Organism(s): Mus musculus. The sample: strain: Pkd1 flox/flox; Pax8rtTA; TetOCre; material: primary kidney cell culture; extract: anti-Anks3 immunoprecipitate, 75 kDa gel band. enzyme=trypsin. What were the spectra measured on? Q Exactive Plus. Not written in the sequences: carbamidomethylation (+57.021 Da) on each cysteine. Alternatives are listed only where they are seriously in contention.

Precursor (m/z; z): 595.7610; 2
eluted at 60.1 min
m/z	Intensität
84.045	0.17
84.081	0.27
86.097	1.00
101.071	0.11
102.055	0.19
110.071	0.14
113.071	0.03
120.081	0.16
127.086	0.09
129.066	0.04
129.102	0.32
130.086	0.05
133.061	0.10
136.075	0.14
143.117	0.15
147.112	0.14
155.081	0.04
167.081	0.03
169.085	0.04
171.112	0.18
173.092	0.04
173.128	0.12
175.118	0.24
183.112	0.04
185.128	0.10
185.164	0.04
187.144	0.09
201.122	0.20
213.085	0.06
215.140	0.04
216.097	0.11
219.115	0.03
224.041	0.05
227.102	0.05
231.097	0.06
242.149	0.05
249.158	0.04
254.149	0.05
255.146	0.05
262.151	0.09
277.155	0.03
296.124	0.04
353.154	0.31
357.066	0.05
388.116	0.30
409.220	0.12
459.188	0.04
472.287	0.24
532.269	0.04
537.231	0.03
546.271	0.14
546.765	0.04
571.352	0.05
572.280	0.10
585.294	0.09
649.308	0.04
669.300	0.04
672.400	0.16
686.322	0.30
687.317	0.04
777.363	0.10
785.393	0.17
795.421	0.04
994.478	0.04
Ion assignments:
84.05: immonium E-H2O
102.06: a1
120.08: immonium F
136.08: immonium Y
175.12: y1
231.10: a2
262.15: y2
388.12: b3-H2O
409.22: y3
572.28: y4
669.30: y5-NH3
686.32: y5
785.39: y6
Leading candidate: EEM[Oxidation]VNYFSR (secure, 99%)
Error: +0.1 ppm
Intensity explained: 28%
Backbone bonds with an ion: 6 of 8
Protein match: N-alpha-acetyltransferase 35, NatC auxiliary subunit (Naa35, Q6PHQ8)
Protein's organism: Mus musculus
Stretches of unproven order: E1-M3